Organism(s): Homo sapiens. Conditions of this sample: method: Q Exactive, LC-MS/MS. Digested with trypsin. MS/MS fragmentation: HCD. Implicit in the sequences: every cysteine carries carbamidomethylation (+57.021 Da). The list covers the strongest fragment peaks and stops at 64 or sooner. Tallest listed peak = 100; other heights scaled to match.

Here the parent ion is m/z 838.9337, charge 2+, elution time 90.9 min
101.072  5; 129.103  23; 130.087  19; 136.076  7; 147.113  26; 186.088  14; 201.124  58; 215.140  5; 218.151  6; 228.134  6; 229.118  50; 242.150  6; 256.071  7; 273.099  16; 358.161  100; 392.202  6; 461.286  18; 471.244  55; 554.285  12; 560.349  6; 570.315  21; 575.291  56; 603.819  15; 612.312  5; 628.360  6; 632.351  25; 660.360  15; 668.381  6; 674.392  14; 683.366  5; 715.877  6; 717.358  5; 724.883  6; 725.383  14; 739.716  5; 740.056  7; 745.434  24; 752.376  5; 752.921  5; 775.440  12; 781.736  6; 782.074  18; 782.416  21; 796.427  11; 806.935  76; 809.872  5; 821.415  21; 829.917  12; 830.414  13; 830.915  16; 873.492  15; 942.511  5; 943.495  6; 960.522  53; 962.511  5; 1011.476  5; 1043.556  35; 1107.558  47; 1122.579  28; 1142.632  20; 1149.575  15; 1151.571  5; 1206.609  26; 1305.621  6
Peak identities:
147.11: y1
218.15: y2
461.29: y4
560.35: y5
674.39: y6
745.43: y7
873.49: y8
960.52: y9
1107.56: y10
554.29: y10++
603.82: y11++
660.36: y12++
724.88: y13++
229.12: b2
358.16: b3
471.24: b4
570.32: b5
717.36: b6
129.10: y1-H2O
130.09: y1-NH3
942.51: y9-H2O
943.50: y9-NH3
1043.56: y10-CH4SO
1142.63: y11-CH4SO
628.36: y12-CH4SO++
715.88: y13-H2O++
201.12: a2
806.94: p-CH4SO++
830.41: p-NH3++
186.09: AN internal
101.07: imm Q
830.92: p-NH3++ isotope
Likeliest peptide: DIELVM[Oxidation]SQANVSRAK
Confidence: 0.99
PTMs: oxidation on M6 | Precursor error: -2.1 ppm | Matched intensity: 67% | Bonds covered: 12 of 14 | Protein match: Nascent polypeptide-associated complex subunit alpha (NACA, Q13765) | Protein positions: 180-194 | Neutral mass: 1675.853 Da